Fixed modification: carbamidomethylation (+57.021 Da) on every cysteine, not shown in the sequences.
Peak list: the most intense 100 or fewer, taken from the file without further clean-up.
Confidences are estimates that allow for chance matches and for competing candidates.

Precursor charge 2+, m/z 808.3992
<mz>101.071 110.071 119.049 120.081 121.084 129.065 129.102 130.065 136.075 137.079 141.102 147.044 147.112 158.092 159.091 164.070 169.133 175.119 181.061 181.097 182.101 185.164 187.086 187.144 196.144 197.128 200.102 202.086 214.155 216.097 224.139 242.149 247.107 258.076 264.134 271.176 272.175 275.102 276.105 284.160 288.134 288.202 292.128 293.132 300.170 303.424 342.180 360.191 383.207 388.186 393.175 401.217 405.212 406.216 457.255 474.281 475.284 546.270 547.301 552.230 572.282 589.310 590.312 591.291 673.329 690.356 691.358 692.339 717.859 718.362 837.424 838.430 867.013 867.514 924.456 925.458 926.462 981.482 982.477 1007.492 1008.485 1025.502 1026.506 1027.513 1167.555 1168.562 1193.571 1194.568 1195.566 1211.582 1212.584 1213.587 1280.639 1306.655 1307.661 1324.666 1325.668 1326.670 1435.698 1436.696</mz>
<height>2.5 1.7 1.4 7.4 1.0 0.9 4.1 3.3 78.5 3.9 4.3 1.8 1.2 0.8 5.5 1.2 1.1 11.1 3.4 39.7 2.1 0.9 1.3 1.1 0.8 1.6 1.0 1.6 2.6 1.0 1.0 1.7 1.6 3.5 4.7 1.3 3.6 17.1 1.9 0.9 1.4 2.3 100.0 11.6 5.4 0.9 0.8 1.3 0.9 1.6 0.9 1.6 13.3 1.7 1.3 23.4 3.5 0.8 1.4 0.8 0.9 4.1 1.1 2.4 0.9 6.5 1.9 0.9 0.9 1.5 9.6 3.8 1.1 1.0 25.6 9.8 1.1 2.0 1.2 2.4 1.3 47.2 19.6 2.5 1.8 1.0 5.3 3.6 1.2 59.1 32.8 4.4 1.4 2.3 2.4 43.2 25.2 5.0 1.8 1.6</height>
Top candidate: YQIWTSFTDWLR
Confidence: 99%
Theoretical neutral mass: 1614.7831 Da
Explained intensity: 86%
Precursor neutral mass: 1614.784 Da
Residues whose order the peaks leave open: Y1-Q2
Peak labels:
101.071 → immonium Q
120.081 → immonium F
121.084 → immonium F M+1
136.075 → immonium Y
137.079 → immonium Y M+1
158.092 → y1-NH3
159.091 → immonium W
175.119 → y1
214.155 → int QI-CO
242.149 → int QI
264.134 → a2
271.176 → y2-NH3
272.175 → int IW-CO
275.102 → b2-NH3
276.105 → b2-NH3 M+1
288.134 → int WT
288.202 → y2
292.128 → b2
293.132 → b2 M+1
300.170 → int IW
383.207 → int IWT-H2O
388.186 → b3-NH3
401.217 → int IWT
405.212 → b3
406.216 → b3 M+1
457.255 → y3-NH3
474.281 → y3
475.284 → y3 M+1
572.282 → y4-NH3
589.310 → y4
590.312 → y4 M+1
591.291 → b4
673.329 → y5-NH3
690.356 → y5
691.358 → y5 M+1
692.339 → b5
717.859 → y11-H2O++
718.362 → y11-H2O++ M+1
837.424 → y6
838.430 → y6 M+1
924.456 → y7
925.458 → y7 M+1
926.462 → y7 M+2
1007.492 → y8-H2O
1025.502 → y8
1026.506 → y8 M+1
1027.513 → y8 M+2
1193.571 → y9-H2O
1194.568 → y9-H2O M+1
1195.566 → y9-H2O M+2
1211.582 → y9
1212.584 → y9 M+1
1213.587 → y9 M+2
1306.655 → y10-H2O
1307.661 → y10-H2O M+1
1324.666 → y10
1325.668 → y10 M+1
1326.670 → y10 M+2
1435.698 → y11-NH3
1436.696 → y11-NH3 M+1

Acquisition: For digestion, trypsin was used. Instrument used: Q Exactive HF-X.